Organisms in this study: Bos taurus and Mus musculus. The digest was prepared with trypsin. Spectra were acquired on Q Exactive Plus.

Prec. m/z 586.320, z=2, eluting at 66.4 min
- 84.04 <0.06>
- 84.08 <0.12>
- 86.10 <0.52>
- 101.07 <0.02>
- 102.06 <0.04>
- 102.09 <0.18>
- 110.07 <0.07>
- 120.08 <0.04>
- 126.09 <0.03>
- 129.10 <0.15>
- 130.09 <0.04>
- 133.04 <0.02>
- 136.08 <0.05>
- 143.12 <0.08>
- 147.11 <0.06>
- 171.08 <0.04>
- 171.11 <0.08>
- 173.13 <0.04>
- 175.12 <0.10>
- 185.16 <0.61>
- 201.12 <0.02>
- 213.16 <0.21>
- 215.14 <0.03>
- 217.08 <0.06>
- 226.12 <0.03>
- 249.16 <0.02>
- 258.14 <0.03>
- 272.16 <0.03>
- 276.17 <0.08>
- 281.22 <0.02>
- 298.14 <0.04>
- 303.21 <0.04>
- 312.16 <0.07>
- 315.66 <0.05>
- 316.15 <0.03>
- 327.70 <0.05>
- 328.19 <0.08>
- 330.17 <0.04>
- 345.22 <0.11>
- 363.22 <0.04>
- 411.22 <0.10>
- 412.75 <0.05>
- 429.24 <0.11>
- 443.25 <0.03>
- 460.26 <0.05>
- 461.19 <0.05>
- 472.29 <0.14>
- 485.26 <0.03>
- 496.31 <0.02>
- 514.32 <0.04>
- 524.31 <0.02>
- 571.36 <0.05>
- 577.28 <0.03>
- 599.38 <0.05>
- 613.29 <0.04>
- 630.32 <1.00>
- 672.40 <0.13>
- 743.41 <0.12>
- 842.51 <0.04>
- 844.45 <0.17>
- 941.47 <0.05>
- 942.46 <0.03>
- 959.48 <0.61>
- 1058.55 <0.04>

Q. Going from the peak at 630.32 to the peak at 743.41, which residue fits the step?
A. Between the peaks lies a gap of 113.09, matching leucine or isoleucine (L/I), for which the residue mass is 113.08.

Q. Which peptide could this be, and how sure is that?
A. LVDTLPQETR
Match probability: 99%

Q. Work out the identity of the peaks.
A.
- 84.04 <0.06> imm E-H2O
- 84.08 <0.12> ?
- 86.10 <0.52> imm L/I
- 101.07 <0.02> imm Q
- 102.06 <0.04> imm E
- 102.09 <0.18> ?
- 110.07 <0.07> ?
- 120.08 <0.04> ?
- 126.09 <0.03> ?
- 129.10 <0.15> ?
- 130.09 <0.04> ?
- 133.04 <0.02> ?
- 136.08 <0.05> ?
- 143.12 <0.08> ?
- 147.11 <0.06> ?
- 171.08 <0.04> ?
- 171.11 <0.08> ?
- 173.13 <0.04> ?
- 175.12 <0.10> y1
- 185.16 <0.61> a2
- 201.12 <0.02> ?
- 213.16 <0.21> b2
- 215.14 <0.03> internal-TL
- 217.08 <0.06> internal-DT
- 226.12 <0.03> internal-PQ
- 249.16 <0.02> ?
- 258.14 <0.03> ?
- 272.16 <0.03> ?
- 276.17 <0.08> y2
- 281.22 <0.02> ?
- 298.14 <0.04> internal-VDT-H2O
- 303.21 <0.04> ?
- 312.16 <0.07> internal-DTL-H2O
- 315.66 <0.05> y5++
- 316.15 <0.03> internal-VDT
- 327.70 <0.05> ?
- 328.19 <0.08> b3
- 330.17 <0.04> internal-DTL
- 345.22 <0.11> ?
- 363.22 <0.04> ?
- 411.22 <0.10> b4-H2O
- 412.75 <0.05> ?
- 429.24 <0.11> b4
- 443.25 <0.03> ?
- 460.26 <0.05> ?
- 461.19 <0.05> ?
- 472.29 <0.14> ?
- 485.26 <0.03> ?
- 496.31 <0.02> ?
- 514.32 <0.04> ?
- 524.31 <0.02> b5-H2O
- 571.36 <0.05> ?
- 577.28 <0.03> ?
- 599.38 <0.05> ?
- 613.29 <0.04> y5-NH3
- 630.32 <1.00> y5
- 672.40 <0.13> ?
- 743.41 <0.12> y6
- 842.51 <0.04> ?
- 844.45 <0.17> y7
- 941.47 <0.05> y8-H2O
- 942.46 <0.03> y8-NH3
- 959.48 <0.61> y8
- 1058.55 <0.04> y9

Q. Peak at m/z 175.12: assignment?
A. The signal at m/z 175.12 is annotated y1: the last residue (R), charge 1+.

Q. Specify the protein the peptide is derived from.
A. Uteroglobin (Scgb1a1, Q06318, Mus musculus), residues 65 to 74.